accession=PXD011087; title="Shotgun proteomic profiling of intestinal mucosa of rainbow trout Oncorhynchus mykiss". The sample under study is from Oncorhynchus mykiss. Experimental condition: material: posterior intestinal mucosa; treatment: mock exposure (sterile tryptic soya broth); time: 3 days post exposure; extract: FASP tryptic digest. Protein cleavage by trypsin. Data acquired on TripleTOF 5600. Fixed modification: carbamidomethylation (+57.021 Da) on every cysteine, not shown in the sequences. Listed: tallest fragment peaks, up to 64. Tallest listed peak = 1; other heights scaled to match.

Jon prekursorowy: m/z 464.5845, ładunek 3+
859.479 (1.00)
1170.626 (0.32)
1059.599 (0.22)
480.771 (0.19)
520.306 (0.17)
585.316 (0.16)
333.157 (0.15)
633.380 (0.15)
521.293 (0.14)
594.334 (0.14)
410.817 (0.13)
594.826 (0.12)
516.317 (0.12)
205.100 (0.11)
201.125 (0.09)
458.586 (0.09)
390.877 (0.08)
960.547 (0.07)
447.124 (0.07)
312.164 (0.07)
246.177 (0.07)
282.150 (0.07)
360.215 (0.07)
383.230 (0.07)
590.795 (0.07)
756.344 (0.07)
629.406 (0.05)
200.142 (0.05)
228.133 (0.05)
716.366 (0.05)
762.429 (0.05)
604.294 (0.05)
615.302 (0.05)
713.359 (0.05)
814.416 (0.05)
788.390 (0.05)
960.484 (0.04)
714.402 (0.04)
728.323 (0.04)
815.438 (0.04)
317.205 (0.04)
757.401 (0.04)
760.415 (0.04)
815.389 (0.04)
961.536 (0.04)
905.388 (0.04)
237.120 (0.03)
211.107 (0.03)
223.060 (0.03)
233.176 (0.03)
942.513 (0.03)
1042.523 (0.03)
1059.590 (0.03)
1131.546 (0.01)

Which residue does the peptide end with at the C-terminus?
K, lysine.

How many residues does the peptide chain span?
12 residues long.

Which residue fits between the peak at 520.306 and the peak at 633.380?
The separation is 113.074, consistent with leucine or isoleucine (L/I) at residue mass 113.084.

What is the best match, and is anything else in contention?
GFQVTPELHHVK
Posterior probability: 99%

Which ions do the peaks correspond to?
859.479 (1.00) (y7)
1170.626 (0.32) (y10-NH3)
1059.599 (0.22) (y9)
480.771 (0.19) (y8 2+)
520.306 (0.17) (y4)
585.316 (0.16) (y10-H2O 2+)
333.157 (0.15) (b3)
633.380 (0.15) (y5)
521.293 (0.14) (y9-H2O 2+)
594.334 (0.14) (y10 2+)
410.817 (0.13) (?)
594.826 (0.12) (?)
516.317 (0.12) (?)
205.100 (0.11) (b2)
201.125 (0.09) (internal VT)
458.586 (0.09) (parent-H2O 3+)
390.877 (0.08) (?)
960.547 (0.07) (?)
447.124 (0.07) (?)
312.164 (0.07) (?)
246.177 (0.07) (y2)
282.150 (0.07) (?)
360.215 (0.07) (?)
383.230 (0.07) (?)
590.795 (0.07) (?)
756.344 (0.07) (?)
629.406 (0.05) (?)
200.142 (0.05) (?)
228.133 (0.05) (?)
716.366 (0.05) (?)
762.429 (0.05) (y6)
604.294 (0.05) (?)
615.302 (0.05) (?)
713.359 (0.05) (?)
814.416 (0.05) (?)
788.390 (0.05) (?)
960.484 (0.04) (?)
714.402 (0.04) (?)
728.323 (0.04) (?)
815.438 (0.04) (?)
317.205 (0.04) (?)
757.401 (0.04) (?)
760.415 (0.04) (?)
815.389 (0.04) (?)
961.536 (0.04) (?)
905.388 (0.04) (?)
237.120 (0.03) (?)
211.107 (0.03) (?)
223.060 (0.03) (?)
233.176 (0.03) (?)
942.513 (0.03) (y8-H2O)
1042.523 (0.03) (?)
1059.590 (0.03) (?)
1131.546 (0.01) (?)

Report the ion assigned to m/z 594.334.
The peak at m/z 594.334 is the ion y10 2+, which here means the last 10 residues (QVTPELHHVK), charge 2+.

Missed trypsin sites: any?
None were missed.